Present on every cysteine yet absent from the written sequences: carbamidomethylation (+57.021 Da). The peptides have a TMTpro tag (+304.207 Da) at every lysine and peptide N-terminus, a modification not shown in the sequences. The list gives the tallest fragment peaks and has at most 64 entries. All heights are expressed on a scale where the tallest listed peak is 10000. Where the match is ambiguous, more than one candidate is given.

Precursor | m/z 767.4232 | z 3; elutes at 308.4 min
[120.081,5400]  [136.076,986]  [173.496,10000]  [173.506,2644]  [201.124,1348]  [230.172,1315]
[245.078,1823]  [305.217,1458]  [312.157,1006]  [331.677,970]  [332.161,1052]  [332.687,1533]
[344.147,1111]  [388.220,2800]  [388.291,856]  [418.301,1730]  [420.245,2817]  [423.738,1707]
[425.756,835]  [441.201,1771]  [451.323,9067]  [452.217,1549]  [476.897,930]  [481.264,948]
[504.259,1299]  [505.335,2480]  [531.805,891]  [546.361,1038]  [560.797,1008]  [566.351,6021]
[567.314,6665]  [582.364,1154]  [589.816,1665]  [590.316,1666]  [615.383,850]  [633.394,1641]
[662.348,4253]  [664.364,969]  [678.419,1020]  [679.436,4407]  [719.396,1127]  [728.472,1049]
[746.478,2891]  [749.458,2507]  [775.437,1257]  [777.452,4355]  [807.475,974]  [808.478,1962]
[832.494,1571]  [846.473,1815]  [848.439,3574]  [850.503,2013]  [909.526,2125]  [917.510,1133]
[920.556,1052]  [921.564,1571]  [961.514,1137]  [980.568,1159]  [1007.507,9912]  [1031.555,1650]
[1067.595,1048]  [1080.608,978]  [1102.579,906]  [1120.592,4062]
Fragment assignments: 120.08 imm F, 201.12 LS internal, 305.22 tag ion, 344.15 LN(+0.98)D internal, 420.25 b1, 441.20 PLN(+0.98)D internal, 451.32 y1, 566.35 y2, 567.31 b2, 664.36 b3, 679.44 y3, 749.46 a4, 777.45 b4, 808.48 y4, 909.53 y5, 980.57 y6, 1007.51 b6, 1067.60 y7, 1102.58 b7-18, 1120.59 b7
Plausible peptides:
  DFPLN(+0.98)DLLSATELDK - 0.95
Mods: deamidation on N5
Molecular formula: C91[13C]14H168N18[15N]4O34
Calculated mass: 2299.2444 Da
Error: +1.4 ppm
Bonds covered: 13 of 14
Organism: Mus musculus
Measured neutral mass: 2299.248 Da
Residues the ladder does not order: N5-D6

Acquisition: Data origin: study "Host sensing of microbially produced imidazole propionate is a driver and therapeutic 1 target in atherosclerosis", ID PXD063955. Sampled organism(s): Mus musculus. Enzyme: trypsin. These are HCD spectra acquired on Orbitrap Fusion.